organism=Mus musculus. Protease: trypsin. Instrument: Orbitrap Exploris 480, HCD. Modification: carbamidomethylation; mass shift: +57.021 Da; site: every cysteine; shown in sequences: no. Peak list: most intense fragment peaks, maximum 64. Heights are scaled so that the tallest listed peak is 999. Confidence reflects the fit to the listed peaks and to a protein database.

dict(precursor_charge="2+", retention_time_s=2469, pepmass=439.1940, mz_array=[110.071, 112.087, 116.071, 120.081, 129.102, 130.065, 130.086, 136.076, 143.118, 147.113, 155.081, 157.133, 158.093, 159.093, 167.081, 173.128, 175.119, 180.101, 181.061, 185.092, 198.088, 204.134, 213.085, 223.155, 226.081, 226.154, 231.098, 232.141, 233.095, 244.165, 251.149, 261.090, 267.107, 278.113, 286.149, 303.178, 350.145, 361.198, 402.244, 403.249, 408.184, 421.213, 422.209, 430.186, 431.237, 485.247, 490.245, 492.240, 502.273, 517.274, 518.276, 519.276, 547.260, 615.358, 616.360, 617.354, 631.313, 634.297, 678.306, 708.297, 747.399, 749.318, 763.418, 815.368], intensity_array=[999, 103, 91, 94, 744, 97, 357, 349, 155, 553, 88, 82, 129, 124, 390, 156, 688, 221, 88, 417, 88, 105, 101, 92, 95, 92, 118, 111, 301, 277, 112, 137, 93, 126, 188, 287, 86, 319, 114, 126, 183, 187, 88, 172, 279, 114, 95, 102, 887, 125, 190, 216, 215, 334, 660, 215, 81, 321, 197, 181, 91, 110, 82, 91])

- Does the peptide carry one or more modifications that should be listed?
  None.

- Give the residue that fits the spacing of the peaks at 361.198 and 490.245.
  The difference is 129.047, which corresponds to glutamate (E), residue mass 129.043.

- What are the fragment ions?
  175.12 [y1], 361.20 [y2], 490.25 [y3], 547.26 [y4], 634.30 [y5], 749.32 [y6], 158.09 [y1-NH3], 226.08 [b2-H2O], 430.19 [p-H2O(2+)], 112.09 [imm. R-NH3], 159.09 [imm. W]

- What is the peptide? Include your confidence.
  QDSGEWR
Assignment confidence: near certain

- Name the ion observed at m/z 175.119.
  That peak, m/z 175.119, is y1: the last residue (R), charge 1+.

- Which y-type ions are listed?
  y1, y2, y3, y4, y5 and y6.

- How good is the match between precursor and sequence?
  The error is +1.0 ppm, given a calculated m/z of 439.1936.

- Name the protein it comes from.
  Phosphopentomutase (Pgm2, Q7TSV4), residues 342 to 348.